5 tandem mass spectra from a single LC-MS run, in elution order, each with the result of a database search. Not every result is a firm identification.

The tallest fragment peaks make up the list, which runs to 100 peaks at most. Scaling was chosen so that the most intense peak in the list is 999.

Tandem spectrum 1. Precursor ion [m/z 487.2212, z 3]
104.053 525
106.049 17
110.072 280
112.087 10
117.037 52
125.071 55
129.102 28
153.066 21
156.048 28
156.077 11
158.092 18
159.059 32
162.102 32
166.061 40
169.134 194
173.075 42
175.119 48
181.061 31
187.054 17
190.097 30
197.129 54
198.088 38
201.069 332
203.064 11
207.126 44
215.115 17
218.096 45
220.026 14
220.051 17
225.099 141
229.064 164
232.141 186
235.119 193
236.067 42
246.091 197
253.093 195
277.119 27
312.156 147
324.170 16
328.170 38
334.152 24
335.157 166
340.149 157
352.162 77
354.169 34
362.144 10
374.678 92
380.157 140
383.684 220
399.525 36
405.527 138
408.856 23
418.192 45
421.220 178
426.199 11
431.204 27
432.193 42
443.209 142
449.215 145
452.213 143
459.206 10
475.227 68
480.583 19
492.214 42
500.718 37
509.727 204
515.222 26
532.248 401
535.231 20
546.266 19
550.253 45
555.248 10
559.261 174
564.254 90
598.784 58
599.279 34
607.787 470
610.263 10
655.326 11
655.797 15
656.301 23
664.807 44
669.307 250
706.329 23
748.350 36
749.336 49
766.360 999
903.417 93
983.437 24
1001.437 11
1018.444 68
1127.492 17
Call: MNPVDHPHGGGEGR, 99%
Bonds covered: 11 of 13
Precursor neutral mass: 1458.642 Da
Marked peaks:
immonium M 104.05
immonium H 110.07
immonium R-NH3 112.09
y1-NH3 158.09
internal PV-CO 169.13
y1 175.12
internal PV 197.13
internal HP-CO 207.13
y2-NH3 215.12
a2 218.10
internal DH-CO 225.10
b2-NH3 229.06
y2 232.14
internal HP 235.12
b2 246.09
internal DH 253.09
internal PVD 312.16
y7²⁺ 335.16
internal VDH 352.16
y8-H2O²⁺ 374.68
y8²⁺ 383.68
y12³⁺ 405.53
internal NPVD 426.20
y9-H2O²⁺ 443.21
internal PVDH 449.22
y9²⁺ 452.21
y5 475.23
y10-H2O²⁺ 500.72
y10²⁺ 509.73
y6-NH3 515.22
y6 532.25
internal PVDHP 546.27
y11-H2O²⁺ 550.25
y11²⁺ 559.26
y12-H2O²⁺ 598.78
y12-NH3²⁺ 599.28
y12²⁺ 607.79
y13-H2O²⁺ 655.80
y13-NH3²⁺ 656.30
y13²⁺ 664.81
y7 669.31
y8-H2O 748.35
y8-NH3 749.34
y8 766.36
y9 903.42
y10 1018.44

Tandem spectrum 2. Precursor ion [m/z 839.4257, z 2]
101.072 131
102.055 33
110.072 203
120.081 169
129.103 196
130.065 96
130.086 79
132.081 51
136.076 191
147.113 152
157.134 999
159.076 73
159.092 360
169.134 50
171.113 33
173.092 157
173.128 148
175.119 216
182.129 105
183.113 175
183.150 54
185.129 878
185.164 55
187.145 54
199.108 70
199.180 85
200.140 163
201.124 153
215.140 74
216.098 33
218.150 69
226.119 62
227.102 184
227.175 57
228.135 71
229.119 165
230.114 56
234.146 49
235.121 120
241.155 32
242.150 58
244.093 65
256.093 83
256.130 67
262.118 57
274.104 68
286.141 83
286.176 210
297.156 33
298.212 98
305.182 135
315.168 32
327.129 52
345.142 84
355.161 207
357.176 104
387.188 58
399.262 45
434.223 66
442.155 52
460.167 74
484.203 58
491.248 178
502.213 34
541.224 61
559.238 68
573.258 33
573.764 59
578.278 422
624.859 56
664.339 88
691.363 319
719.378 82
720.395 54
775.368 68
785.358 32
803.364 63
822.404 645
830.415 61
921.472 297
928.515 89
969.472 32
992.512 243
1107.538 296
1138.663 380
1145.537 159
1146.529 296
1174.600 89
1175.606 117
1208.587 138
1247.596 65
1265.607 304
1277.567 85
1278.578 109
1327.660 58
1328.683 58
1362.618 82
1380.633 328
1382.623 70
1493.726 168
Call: AILDGTDAVMLSGESAK, 99%
Bonds covered: 15 of 16
Precursor neutral mass: 1676.837 Da
Marked peaks:
immonium E 102.06
y1-H2O 129.10
y1-NH3 130.09
y1 147.11
a2 157.13
internal GT 159.08
internal AV 171.11
b2 185.13
internal IL-CO 199.18
y2-H2O 200.14
y2-NH3 201.12
y2 218.15
internal IL 227.18
internal LD 229.12
internal DGT-H2O 256.09
internal DGT 274.10
internal LDG 286.14
b3 298.21
y3 305.18
internal GTDA 345.14
internal LDGT 387.19
y4 434.22
y5 491.25
y6 578.28
y7 691.36
y8 822.40
p-H2O²⁺ 830.42
y9 921.47
b10-H2O 969.47
y10 992.51
y11 1107.54
y12 1208.59
y13-H2O 1247.60
y13 1265.61
y14-H2O 1362.62
y14 1380.63
y15 1493.73

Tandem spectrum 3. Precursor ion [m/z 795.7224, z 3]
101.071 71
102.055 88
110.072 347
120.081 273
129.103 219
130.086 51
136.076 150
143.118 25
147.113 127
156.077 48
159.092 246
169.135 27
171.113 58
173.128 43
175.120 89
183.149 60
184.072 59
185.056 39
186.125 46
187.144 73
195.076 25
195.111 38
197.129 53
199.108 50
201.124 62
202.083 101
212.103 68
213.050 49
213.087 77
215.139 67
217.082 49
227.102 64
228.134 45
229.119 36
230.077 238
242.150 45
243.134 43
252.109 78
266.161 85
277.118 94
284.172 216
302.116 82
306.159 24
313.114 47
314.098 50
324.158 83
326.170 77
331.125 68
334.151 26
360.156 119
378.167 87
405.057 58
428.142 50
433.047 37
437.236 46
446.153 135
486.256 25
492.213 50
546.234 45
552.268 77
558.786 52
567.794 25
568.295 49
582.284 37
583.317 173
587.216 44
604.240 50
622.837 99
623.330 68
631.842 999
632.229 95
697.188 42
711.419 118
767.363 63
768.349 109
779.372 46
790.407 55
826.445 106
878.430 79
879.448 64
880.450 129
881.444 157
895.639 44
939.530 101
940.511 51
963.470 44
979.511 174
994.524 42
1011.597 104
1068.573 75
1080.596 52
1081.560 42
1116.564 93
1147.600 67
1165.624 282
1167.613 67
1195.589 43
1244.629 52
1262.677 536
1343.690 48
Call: NDTDWFETLPPEIDSQLVHK with an M+1 precursor, 99%
Bonds covered: 12 of 19
Precursor neutral mass: 2384.145 Da (M+1 peak)
Marked peaks:
immonium Q 101.07
immonium E 102.06
immonium H 110.07
immonium F 120.08
y1-H2O 129.10
y1-NH3 130.09
y1 147.11
immonium W 159.09
internal TL-CO 187.14
internal PP 195.11
internal TL-H2O 197.13
internal PE-CO 199.11
internal ID-CO 201.12
a2 202.08
b2-NH3 213.05
internal TL 215.14
internal DT 217.08
internal PE 227.10
internal ID 229.12
b2 230.08
internal QL 242.15
internal EI 243.13
y2-H2O 266.16
internal FE 277.12
y2 284.17
internal DW 302.12
b3-H2O 313.11
b3-NH3 314.10
internal PPE 324.16
b3 331.13
internal FET-H2O 360.16
internal FET 378.17
b4-H2O 428.14
b4 446.15
internal PPEID 552.27
y10²⁺ 583.32
a5 604.24
y11-H2O²⁺ 622.84
y11-NH3²⁺ 623.33
y11²⁺ 631.84
b5 632.23
y6 711.42
y7 826.45
y8 939.53
y9 1068.57
y10 1165.62
y11 1262.68

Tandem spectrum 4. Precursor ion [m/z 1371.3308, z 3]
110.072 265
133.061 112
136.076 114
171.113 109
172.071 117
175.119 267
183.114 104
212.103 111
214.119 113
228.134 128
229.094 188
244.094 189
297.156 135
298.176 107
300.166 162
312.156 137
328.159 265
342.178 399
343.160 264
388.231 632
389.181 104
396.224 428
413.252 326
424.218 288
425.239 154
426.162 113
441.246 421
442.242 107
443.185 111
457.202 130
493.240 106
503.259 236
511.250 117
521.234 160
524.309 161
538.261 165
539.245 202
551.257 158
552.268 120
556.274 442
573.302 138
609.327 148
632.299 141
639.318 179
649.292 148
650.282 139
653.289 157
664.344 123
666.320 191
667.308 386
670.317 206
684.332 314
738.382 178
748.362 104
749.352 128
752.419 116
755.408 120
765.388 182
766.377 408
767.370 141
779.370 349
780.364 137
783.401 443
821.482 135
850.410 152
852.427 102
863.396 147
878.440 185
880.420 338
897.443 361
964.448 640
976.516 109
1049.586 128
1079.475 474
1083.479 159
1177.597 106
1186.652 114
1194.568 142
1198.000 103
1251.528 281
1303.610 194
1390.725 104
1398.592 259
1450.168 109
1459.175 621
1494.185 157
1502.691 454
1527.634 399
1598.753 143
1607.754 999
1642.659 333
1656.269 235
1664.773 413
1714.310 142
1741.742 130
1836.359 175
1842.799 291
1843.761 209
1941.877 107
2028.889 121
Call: LGGNVDQVNPLSPVDLVIDHSVTVDEFGDDNAFEDNVR with an M+1 precursor, 99%
Bonds covered: 29 of 37
Precursor neutral mass: 4110.971 Da (M+1 peak)
Marked peaks:
immonium H 110.07
b2 171.11
internal GN 172.07
y1 175.12
internal NP 212.10
internal NV 214.12
b3 228.13
internal GGN 229.09
internal DQ 244.09
internal PLS 298.18
internal PVD 312.16
internal GGNV 328.16
b4 342.18
internal VDQ 343.16
y3 388.23
a5 413.25
b5-NH3 424.22
internal PVDL 425.24
b5 441.25
internal NVDQ 457.20
y4 503.26
internal PVDLV 524.31
b6-H2O 538.26
b6-NH3 539.25
b6 556.27
internal PLSPVD 609.33
y5 632.30
b7-H2O 666.32
b7-NH3 667.31
b7 684.33
a8 755.41
b8-H2O 765.39
b8-NH3 766.38
y6 779.37
b8 783.40
y7 850.41
b9-NH3 880.42
b9 897.44
y8 964.45
y9 1079.48
y19²⁺ 1083.48
b12-NH3 1177.60
y11 1251.53
y23²⁺ 1303.61
b14 1390.73
y12 1398.59
y26-H2O²⁺ 1450.17
y26²⁺ 1459.18
y27-NH3²⁺ 1494.19
y27²⁺ 1502.69
y13 1527.63
y29-H2O²⁺ 1598.75
y29²⁺ 1607.75
y14 1642.66
y30-NH3²⁺ 1656.27
y30²⁺ 1664.77
y31²⁺ 1714.31
y15 1741.74
y16 1842.80
y17 1941.88
y18 2028.89

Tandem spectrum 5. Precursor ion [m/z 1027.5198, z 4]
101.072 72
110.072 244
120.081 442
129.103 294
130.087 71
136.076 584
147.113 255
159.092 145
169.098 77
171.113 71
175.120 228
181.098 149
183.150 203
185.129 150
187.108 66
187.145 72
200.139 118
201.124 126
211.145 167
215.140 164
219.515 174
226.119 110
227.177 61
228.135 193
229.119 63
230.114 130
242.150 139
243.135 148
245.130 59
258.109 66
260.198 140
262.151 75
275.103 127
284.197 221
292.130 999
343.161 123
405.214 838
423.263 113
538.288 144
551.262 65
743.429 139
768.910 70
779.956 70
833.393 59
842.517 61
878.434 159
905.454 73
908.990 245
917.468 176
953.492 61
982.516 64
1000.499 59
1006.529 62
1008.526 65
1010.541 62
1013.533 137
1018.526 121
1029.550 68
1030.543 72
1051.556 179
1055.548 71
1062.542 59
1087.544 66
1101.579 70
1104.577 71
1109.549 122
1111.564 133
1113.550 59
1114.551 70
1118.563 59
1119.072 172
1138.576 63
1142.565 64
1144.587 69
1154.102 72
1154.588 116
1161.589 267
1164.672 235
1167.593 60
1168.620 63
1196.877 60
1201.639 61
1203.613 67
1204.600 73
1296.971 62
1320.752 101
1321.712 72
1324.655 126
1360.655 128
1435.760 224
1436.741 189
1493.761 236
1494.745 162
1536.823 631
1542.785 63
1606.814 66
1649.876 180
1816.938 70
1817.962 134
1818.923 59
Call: LAVVSTAN[+0.9840]QDSPLM[+15.9949]GEAVAGASGFPIIGLDVWEHAYYLK, 70%; LAVVSTANQ[+0.9840]DSPLM[+15.9949]GEAVAGASGFPIIGLDVWEHAYYLK, 15%
Precursor neutral mass: 4106.050 Da
Marked peaks, assuming the first:
immonium Q 101.07
immonium H 110.07
immonium F 120.08
y1-H2O 129.10
y1-NH3 130.09
immonium Y 136.08
y1 147.11
immonium W 159.09
b2 185.13
internal VAG 228.14
internal AVA 242.15
internal GEA 258.11
y2 260.20
b3 284.20
internal SGF 292.13
y3 423.26
y7-H2O 905.45
y15²⁺ 908.99
y16²⁺ 982.52
b10 1000.50
b11 1087.54
y8 1109.55
y20²⁺ 1118.56
y21²⁺ 1154.10
y22²⁺ 1203.61
y11 1436.74
y12 1493.76
y13 1606.81
y15 1816.94

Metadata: Protein cleavage by trypsin. The instrument in this experiment was Q Exactive.